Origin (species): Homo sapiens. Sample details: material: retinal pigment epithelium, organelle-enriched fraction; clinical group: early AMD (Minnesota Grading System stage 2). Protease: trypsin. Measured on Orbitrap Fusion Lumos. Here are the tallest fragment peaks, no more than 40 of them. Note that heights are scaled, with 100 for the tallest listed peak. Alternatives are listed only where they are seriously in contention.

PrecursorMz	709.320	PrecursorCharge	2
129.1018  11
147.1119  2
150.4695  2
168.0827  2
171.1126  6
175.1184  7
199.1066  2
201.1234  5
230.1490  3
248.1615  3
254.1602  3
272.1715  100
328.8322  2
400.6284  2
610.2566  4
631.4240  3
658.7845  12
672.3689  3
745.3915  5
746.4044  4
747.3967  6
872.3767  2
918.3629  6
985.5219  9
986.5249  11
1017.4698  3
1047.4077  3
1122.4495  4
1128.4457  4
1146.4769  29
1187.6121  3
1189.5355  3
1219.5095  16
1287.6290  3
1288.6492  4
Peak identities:
175.1184	y1
272.1715	y2
1017.4698	y8
1189.5355	y10
1146.4769	b10
254.1602	y2-H2O
1128.4457	b10-H2O
201.1234	a2
Call: VEGDNC(+57.02)EVKDPR
Chance of being right: 90%
Modifications: carbamidomethylation on C6; Molecular formula: C56H92N18O23S; Matched intensity: 54%; Protein match: Cation-independent mannose-6-phosphate receptor (IGF2R, P11717); Protein positions: 1222-1233; Stretches of unproven order: V1-E2, G3-D4, N5-D10